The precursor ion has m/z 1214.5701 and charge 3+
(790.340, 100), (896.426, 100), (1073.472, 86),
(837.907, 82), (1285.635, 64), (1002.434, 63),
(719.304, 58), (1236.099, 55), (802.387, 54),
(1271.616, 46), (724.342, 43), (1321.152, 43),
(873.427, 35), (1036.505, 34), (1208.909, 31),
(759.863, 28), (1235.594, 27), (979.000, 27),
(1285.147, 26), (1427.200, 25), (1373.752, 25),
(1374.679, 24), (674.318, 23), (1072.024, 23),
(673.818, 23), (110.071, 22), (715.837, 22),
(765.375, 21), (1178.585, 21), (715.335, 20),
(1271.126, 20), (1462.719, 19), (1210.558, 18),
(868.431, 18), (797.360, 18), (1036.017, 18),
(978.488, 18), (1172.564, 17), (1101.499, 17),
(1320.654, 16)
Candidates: no peptide assigned
Neutral mass: 3640.688 Da

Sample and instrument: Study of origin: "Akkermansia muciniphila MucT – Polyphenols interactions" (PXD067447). Sample: Akkermansia muciniphila ATCC BAA-835. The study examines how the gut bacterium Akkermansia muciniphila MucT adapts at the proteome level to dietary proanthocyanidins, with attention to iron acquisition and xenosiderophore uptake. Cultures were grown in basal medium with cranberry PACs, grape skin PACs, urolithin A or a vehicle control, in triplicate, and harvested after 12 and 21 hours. Protease: trypsin. Instrument: Orbitrap Exploris 480 (fragmentation by HCD).